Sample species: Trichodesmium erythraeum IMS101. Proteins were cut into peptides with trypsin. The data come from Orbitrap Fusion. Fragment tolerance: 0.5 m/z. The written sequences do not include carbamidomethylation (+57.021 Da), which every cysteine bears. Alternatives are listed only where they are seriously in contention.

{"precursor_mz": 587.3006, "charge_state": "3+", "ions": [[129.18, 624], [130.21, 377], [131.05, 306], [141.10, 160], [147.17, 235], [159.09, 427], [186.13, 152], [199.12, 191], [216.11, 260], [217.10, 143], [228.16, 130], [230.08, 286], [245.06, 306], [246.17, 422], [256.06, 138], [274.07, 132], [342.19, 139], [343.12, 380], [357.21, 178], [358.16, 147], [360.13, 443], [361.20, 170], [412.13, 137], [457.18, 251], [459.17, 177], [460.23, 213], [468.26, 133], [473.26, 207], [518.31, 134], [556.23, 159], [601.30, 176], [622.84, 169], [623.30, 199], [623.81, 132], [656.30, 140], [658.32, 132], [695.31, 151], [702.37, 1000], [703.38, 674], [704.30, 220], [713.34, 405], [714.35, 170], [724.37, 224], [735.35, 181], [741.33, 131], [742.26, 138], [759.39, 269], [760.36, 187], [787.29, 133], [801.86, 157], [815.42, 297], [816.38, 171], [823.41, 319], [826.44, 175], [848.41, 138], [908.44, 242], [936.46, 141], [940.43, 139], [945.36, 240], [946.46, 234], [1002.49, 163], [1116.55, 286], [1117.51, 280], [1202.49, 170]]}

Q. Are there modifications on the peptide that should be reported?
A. No, there is none to report.

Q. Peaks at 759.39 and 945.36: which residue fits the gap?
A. The gap amounts to 185.97; the matching residue is tryptophan (W) at residue mass 186.08.

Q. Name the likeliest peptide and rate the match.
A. GTDELKDWLDNINVK
Estimated confidence: 0.99

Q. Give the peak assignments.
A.
ion	m/z
y1-H2O	129.18
b2-H2O	141.10
y1	147.17
y2-H2O	228.16
y2	246.17
b3-H2O	256.06
b3	274.07
y3-H2O	342.19
y3	360.13
y4	473.26
y10 2+	623.30
y6	702.37
b7-H2O	741.33
b7	759.39
y13 2+	801.86
y7	815.42
y7 isotope	816.38
b8	945.36
y9	1116.55

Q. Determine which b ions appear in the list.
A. b3, b7 and b8.

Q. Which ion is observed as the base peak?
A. Identity of m/z 702.37: y6 - the last 6 residues (DNINVK), charge 1+.

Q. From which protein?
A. Lipase, class 3 (Tery_1685, Q114W8), residues 86 to 100.

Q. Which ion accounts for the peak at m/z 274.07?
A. mz=274.07; ion=b3; description=the first 3 residues (GTD), charge 1+